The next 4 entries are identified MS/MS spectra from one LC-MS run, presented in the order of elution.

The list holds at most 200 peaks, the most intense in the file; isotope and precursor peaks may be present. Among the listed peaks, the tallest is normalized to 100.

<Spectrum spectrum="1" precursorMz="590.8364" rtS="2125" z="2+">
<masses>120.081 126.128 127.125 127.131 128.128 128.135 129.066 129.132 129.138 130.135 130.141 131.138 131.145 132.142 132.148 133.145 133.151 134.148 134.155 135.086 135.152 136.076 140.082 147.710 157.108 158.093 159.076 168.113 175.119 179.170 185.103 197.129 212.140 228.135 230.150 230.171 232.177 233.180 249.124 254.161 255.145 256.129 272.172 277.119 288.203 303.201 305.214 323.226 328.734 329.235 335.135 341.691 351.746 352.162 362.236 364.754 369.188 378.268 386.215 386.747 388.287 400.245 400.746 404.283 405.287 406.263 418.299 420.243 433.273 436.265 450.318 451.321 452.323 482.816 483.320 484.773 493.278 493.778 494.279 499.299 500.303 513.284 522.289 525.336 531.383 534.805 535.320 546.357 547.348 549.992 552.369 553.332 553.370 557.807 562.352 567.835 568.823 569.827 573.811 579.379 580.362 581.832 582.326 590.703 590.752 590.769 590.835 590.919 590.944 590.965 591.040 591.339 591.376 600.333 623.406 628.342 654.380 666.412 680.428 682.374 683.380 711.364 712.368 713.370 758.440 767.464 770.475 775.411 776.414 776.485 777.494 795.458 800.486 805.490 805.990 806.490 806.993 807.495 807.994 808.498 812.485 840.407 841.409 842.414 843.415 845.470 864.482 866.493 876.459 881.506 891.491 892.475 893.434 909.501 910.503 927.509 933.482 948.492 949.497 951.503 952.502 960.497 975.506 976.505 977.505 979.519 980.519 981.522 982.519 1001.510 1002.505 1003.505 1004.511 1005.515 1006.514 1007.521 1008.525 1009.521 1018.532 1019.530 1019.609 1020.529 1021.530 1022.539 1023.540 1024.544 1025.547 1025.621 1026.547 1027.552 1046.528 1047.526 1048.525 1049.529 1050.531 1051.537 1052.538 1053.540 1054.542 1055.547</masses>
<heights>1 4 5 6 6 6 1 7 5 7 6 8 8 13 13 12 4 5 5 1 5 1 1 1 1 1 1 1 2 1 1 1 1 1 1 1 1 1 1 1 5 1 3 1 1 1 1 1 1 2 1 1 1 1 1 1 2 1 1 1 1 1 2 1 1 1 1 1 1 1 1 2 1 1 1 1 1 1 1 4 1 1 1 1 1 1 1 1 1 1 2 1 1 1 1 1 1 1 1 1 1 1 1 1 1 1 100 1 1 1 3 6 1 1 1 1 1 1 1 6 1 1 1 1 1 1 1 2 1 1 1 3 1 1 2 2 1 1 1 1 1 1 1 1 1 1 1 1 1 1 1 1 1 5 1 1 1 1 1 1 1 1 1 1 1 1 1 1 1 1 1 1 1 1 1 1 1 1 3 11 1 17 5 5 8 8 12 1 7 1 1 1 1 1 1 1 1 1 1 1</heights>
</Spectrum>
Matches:
1) (tmtpro)-TFEINPR | 99%
Modifications: a TMTpro tag on the N-terminus
Formula: C47[13C]7H86N12[15N]2O15
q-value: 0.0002
Precursor neutral mass: 1179.658 Da
Peak annotations: 120.081: immonium F; 126.128: tag reporter; 127.125: tag reporter; 127.131: tag reporter; 128.128: tag reporter; 128.135: tag reporter; 129.132: tag reporter; 129.138: tag reporter; 130.135: tag reporter; 130.141: tag reporter; 131.138: tag reporter; 131.145: tag reporter; 132.142: tag reporter; 132.148: tag reporter; 133.145: tag reporter; 133.151: tag reporter; 134.148: tag reporter; 134.155: tag reporter; 135.152: tag reporter; 157.108: y1-H2O; 158.093: y1-NH3; 175.119: y1; 254.161: y2-H2O; 255.145: y2-NH3; 272.172: y2; 305.214: whole tag; 369.188: y3-NH3; 378.268: a1; 386.215: y3; 406.263: b1; 499.299: y4; 500.303: y4 M+1; 525.336: a2; 535.320: b2-H2O; 553.332: b2; 581.832: precursor-H2O^2+; 582.326: precursor-NH3^2+; 590.835: precursor^2+; 628.342: y5; 654.380: a3; 682.374: b3; 683.380: b3 M+1; 767.464: a4; 775.411: y6; 776.414: y6 M+1; 795.458: b4; 881.506: a5; 891.491: b5-H2O; 892.475: b5-NH3; 909.501: b5; 910.503: b5 M+1

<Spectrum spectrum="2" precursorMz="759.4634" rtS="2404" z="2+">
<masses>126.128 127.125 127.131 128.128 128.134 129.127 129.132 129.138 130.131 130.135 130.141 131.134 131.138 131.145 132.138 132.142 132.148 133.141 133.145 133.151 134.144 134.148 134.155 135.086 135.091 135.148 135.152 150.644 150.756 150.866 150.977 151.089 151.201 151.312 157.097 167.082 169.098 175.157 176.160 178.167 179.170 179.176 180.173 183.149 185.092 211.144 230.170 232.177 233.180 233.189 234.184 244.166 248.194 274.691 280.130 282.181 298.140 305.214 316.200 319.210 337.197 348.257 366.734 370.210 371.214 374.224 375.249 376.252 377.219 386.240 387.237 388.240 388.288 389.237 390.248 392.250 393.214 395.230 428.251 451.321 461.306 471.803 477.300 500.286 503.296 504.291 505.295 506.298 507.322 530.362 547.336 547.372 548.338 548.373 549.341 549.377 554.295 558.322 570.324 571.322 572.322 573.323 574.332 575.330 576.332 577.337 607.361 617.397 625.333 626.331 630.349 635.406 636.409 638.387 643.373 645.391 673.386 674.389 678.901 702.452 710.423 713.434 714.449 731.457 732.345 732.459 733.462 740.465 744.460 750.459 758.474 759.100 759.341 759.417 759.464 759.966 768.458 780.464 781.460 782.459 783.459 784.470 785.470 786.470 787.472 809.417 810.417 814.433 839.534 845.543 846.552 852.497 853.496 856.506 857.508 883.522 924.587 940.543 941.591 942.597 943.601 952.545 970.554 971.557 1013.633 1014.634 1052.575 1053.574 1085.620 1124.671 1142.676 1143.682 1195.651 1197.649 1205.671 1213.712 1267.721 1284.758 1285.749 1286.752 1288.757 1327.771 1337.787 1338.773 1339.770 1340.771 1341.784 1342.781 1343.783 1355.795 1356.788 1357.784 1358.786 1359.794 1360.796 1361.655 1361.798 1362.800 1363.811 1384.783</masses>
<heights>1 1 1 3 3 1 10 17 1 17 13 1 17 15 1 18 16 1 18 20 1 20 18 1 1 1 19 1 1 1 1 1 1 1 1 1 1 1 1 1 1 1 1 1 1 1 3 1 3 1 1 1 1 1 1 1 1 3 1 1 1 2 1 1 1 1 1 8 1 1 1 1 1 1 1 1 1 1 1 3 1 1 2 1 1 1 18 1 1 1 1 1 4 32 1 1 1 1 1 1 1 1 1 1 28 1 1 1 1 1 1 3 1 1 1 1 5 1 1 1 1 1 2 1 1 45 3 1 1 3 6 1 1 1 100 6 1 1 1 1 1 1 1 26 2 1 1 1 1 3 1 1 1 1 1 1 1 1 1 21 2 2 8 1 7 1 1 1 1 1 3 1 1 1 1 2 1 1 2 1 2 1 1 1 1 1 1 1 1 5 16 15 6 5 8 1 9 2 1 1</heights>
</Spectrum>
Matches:
1) (tmtpro)-AEAPLPSPK(tmtpro) | 99%
Modifications: a TMTpro tag on the N-terminus and a TMTpro tag on K9
Formula: C57[13C]14H118N12[15N]4O19
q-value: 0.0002
Precursor neutral mass: 1516.912 Da
Peak annotations: 126.128: tag reporter; 127.125: tag reporter; 127.131: tag reporter; 128.128: tag reporter; 128.134: tag reporter; 129.127: tag reporter; 129.132: tag reporter; 129.138: tag reporter; 130.131: tag reporter; 130.135: tag reporter; 130.141: tag reporter; 131.134: tag reporter; 131.138: tag reporter; 131.145: tag reporter; 132.138: tag reporter; 132.142: tag reporter; 132.148: tag reporter; 133.141: tag reporter; 133.145: tag reporter; 133.151: tag reporter; 134.144: tag reporter; 134.148: tag reporter; 134.155: tag reporter; 135.148: tag reporter; 135.152: tag reporter; 157.097: int. PS-CO; 167.082: int. PS-H2O; 169.098: int. AP; 183.149: int. PL-CO; 185.092: int. PS; 211.144: int. PL; 280.130: int. EAP-H2O; 282.181: int. APL; 298.140: int. EAP; 305.214: whole tag; 348.257: a1; 366.734: y4^2+; 376.252: b1; 395.230: int. PLPS; 451.321: y1; 471.803: y6^2+; 477.300: a2; 505.295: b2; 506.298: b2 M+1; 507.322: y7^2+; 530.362: y2-H2O; 548.338: a3; 548.373: y2; 549.341: a3 M+1; 549.377: y2 M+1; 558.322: b3-H2O; 576.332: b3; 577.337: b3 M+1; 617.397: y3-H2O; 635.406: y3; 636.409: y3 M+1; 645.391: a4; 673.386: b4; 674.389: b4 M+1; 714.449: y4-H2O; 732.459: y4; 733.462: y4 M+1; 750.459: precursor-H2O^2+; 758.474: a5; 759.464: precursor^2+; 759.966: precursor^2+ M+1; 768.458: b5-H2O; 786.470: b5; 787.472: b5 M+1; 845.543: y5; 846.552: y5 M+1; 883.522: b6; 924.587: y6-H2O; 942.597: y6; 943.601: y6 M+1; 952.545: b7-H2O; 970.554: b7; 971.557: b7 M+1; 1013.633: y7; 1014.634: y7 M+1; 1124.671: y8-H2O; 1142.676: y8; 1143.682: y8 M+1

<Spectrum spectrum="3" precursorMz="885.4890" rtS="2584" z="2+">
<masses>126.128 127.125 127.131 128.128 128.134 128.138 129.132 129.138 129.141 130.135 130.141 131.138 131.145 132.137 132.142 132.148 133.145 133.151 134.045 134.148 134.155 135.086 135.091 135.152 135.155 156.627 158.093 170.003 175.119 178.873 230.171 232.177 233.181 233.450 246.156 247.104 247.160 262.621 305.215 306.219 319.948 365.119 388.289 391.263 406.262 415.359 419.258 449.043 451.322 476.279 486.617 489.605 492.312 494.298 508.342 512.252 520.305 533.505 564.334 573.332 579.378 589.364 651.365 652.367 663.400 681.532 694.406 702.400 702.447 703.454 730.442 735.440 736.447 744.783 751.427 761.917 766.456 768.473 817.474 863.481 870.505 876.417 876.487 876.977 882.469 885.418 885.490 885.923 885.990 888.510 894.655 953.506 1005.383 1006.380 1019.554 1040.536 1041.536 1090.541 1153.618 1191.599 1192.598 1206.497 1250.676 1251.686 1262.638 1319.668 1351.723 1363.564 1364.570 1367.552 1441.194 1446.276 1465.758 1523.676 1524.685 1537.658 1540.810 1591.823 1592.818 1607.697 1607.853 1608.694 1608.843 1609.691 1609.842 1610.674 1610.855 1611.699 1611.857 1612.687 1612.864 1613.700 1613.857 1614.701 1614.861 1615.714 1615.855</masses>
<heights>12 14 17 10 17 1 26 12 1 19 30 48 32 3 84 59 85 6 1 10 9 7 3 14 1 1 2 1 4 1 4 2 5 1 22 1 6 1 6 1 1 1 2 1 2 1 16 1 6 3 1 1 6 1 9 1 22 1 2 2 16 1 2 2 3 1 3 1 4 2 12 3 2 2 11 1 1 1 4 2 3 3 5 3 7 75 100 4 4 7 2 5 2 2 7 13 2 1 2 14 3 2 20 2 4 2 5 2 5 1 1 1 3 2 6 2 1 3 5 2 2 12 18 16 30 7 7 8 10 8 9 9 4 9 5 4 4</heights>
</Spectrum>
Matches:
1) (tmtpro)-NTPISAMGDAGK(tmtpro) | 99%
Modifications: a TMTpro tag on the N-terminus and a TMTpro tag on K12
Formula: C63[13C]14H130N16[15N]4O24S
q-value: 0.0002
Precursor neutral mass: 1768.963 Da
Peak annotations: 126.128: tag reporter; 127.125: tag reporter; 127.131: tag reporter; 128.128: tag reporter; 128.134: tag reporter; 128.138: tag reporter; 129.132: tag reporter; 129.138: tag reporter; 129.141: tag reporter; 130.135: tag reporter; 130.141: tag reporter; 131.138: tag reporter; 131.145: tag reporter; 132.137: tag reporter; 132.142: tag reporter; 132.148: tag reporter; 133.145: tag reporter; 133.151: tag reporter; 134.148: tag reporter; 134.155: tag reporter; 135.152: tag reporter; 135.155: tag reporter; 305.215: whole tag; 306.219: whole tag M+1; 391.263: a1; 419.258: b1; 451.322: y1; 492.312: a2; 508.342: y2; 520.305: b2; 579.378: y3; 589.364: a3; 694.406: y4; 702.447: a4; 703.454: a4 M+1; 730.442: b4; 751.427: y5; 817.474: b5; 870.505: b6-H2O; 876.487: precursor-H2O^2+; 876.977: precursor-NH3^2+; 882.469: y6; 885.490: precursor^2+; 885.990: precursor^2+ M+1; 888.510: b6; 953.506: y7; 1019.554: b7; 1040.536: y8; 1041.536: y8 M+1; 1153.618: y9; 1191.599: b9; 1192.598: b9 M+1; 1250.676: y10; 1251.686: y10 M+1; 1262.638: b10; 1319.668: b11; 1351.723: y11

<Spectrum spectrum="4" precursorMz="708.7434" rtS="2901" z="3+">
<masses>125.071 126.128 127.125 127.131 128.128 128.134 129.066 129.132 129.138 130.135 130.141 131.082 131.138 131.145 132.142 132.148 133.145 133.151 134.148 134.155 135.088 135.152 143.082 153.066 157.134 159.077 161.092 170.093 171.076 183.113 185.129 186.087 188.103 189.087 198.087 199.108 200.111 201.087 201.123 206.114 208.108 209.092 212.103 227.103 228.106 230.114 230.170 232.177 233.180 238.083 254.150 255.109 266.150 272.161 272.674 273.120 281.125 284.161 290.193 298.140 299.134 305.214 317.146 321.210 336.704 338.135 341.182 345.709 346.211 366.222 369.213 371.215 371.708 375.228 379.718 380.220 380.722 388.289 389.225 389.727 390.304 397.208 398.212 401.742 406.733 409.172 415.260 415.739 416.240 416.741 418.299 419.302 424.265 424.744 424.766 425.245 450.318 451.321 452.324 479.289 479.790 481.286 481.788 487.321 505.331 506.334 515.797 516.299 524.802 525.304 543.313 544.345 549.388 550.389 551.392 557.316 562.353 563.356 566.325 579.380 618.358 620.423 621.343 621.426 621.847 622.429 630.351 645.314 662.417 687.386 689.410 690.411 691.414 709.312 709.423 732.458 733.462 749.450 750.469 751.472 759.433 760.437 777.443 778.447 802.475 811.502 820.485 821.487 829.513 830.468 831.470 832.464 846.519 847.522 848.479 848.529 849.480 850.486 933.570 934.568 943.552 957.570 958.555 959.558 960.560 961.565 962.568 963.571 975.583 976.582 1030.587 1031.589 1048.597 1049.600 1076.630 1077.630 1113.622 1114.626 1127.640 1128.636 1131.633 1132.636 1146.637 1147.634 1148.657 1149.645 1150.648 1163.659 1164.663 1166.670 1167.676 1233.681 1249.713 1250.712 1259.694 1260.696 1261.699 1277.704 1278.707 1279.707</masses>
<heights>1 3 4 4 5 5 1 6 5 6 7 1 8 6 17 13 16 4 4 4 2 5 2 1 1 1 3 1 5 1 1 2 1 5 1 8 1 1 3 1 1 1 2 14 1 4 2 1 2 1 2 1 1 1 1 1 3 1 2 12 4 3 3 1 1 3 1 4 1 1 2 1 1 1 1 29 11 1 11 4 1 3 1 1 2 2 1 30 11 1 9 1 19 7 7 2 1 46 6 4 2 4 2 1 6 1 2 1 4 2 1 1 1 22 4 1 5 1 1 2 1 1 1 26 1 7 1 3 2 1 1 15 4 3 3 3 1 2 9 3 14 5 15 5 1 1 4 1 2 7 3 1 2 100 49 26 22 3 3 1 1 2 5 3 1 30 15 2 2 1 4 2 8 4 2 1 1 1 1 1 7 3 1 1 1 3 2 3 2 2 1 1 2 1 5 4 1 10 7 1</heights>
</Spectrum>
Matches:
1) (tmtpro)-LSGQSAISTQPEAVK(tmtpro) | 99%
Modifications: a TMTpro tag on the N-terminus and a TMTpro tag on K15
Formula: C80[13C]14H160N20[15N]4O30
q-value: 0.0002
Precursor neutral mass: 2123.208 Da
Peak annotations: 126.128: tag reporter; 127.125: tag reporter; 127.131: tag reporter; 128.128: tag reporter; 128.134: tag reporter; 129.132: tag reporter; 129.138: tag reporter; 130.135: tag reporter; 130.141: tag reporter; 131.082: int. SA-CO; 131.138: tag reporter; 131.145: tag reporter; 132.142: tag reporter; 132.148: tag reporter; 133.145: tag reporter; 133.151: tag reporter; 134.148: tag reporter; 134.155: tag reporter; 135.152: tag reporter; 157.134: int. AI-CO; 159.077: int. SA; 161.092: int. ST-CO; 171.076: int. ST-H2O; 183.113: int. IS-H2O; 185.129: int. AI; 186.087: int. GQ; 189.087: int. ST; 199.108: int. PE-CO; 200.111: int. PE-CO M+1; 201.087: int. EA; 201.123: int. IS; 209.092: int. PE-H2O; 212.103: int. TQ-H2O; 227.103: int. PE; 228.106: int. PE M+1; 230.114: int. TQ; 254.150: int. SAI-H2O; 255.109: int. SGQ-H2O; 272.161: int. SAI; 273.120: int. SGQ; 298.140: int. PEA; 299.134: int. STQ-H2O; 305.214: whole tag; 317.146: int. STQ; 390.304: a1; 397.208: int. PEAV; 398.212: int. PEAV M+1; 415.260: y5-H2O^2+; 418.299: b1; 419.302: b1 M+1; 424.265: y5^2+; 424.766: y5^2+ M+1; 451.321: y1; 452.324: y1 M+1; 479.289: y6-H2O^2+; 479.790: y6-H2O^2+ M+1; 487.321: b2-H2O; 505.331: b2; 506.334: b2 M+1; 544.345: b3-H2O; 550.389: y2; 551.392: y2 M+1; 562.353: b3; 563.356: b3 M+1; 621.426: y3; 622.429: y3 M+1; 662.417: a4; 690.411: b4; 691.414: b4 M+1; 732.458: y4-H2O; 733.462: y4-H2O M+1; 749.450: a5; 750.469: y4; 751.472: y4 M+1; 759.433: b5-H2O; 760.437: b5-H2O M+1; 777.443: b5; 778.447: b5 M+1; 820.485: a6; 821.487: a6 M+1; 829.513: y5-H2O; 830.468: b6-H2O; 831.470: b6-H2O M+1; 847.522: y5; 848.479: b6; 848.529: y5 M+1; 849.480: b6 M+1; 850.486: b6 M+2; 933.570: a7; 934.568: a7 M+1; 943.552: b7-H2O; 957.570: y6-H2O; 958.555: y6-NH3; 959.558: y6-NH3 M+1; 960.560: y6-NH3 M+2; 961.565: b7; 962.568: b7 M+1; 963.571: b7 M+2; 975.583: y6; 976.582: y6 M+1; 1030.587: b8-H2O; 1031.589: b8-H2O M+1; 1048.597: b8; 1049.600: b8 M+1; 1076.630: y7; 1077.630: y7 M+1; 1131.633: b9-H2O; 1132.636: b9-H2O M+1; 1146.637: y8-NH3; 1147.634: y8-NH3 M+1; 1149.645: b9; 1150.648: b9 M+1; 1163.659: y8; 1164.663: y8 M+1; 1249.713: a10; 1250.712: a10 M+1; 1259.694: b10-H2O; 1260.696: b10-H2O M+1; 1261.699: b10-H2O M+2; 1277.704: b10; 1278.707: b10 M+1; 1279.707: b10 M+2

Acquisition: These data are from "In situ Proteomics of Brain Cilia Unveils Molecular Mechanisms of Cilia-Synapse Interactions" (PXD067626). Sample origin: Mus musculus. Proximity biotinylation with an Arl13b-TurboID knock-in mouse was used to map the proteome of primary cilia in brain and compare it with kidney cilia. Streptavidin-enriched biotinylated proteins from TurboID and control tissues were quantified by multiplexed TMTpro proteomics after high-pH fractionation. Conditions of this sample: extract: streptavidin-enriched biotinylated proteins; fraction: fraction 6. Proteolytic enzyme: trypsin. Peptides were fragmented with HCD.